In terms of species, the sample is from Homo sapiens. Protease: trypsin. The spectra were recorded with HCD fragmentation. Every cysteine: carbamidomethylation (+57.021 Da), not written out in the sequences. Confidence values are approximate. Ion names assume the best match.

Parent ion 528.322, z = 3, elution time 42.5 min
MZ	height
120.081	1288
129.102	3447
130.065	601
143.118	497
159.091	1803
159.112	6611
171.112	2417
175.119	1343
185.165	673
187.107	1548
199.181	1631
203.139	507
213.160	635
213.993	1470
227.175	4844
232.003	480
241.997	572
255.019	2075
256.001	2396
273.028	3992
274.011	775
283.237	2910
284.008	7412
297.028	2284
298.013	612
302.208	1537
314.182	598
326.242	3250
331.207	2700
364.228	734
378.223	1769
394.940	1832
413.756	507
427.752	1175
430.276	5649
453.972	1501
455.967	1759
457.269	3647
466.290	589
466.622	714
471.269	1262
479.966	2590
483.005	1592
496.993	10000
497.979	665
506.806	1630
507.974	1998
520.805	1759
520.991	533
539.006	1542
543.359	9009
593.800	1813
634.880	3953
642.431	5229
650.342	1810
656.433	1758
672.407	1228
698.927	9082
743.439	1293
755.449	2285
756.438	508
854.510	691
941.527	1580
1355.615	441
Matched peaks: y1 at 175.119, y3 at 331.207, y4 at 430.276, y5 at 543.359, y6 at 642.431, y11++ at 634.880, y12++ at 698.927, y12+++ at 466.290, b2 at 187.107, b7 at 755.449, b8 at 941.527, b8++ at 471.269, b9++ at 520.805, y3-NH3 at 314.182, a2 at 159.112, imm(W) at 159.091, y12+++ 13C at 466.622
Candidate peptides:
  SVKGRNLWVLVVGR, very high, 99%
Mods: none | Elemental formula: C72H123N23O17 | Backbone bonds with an ion: 8 of 13 | Protein: Carboxypeptidase M (CPM, P14384) | Position in protein: 51-64 | Species: Homo sapiens | Observed mass: 1581.944 Da | Residues whose order the peaks leave open: S1-V2, G4-L7, V12-G13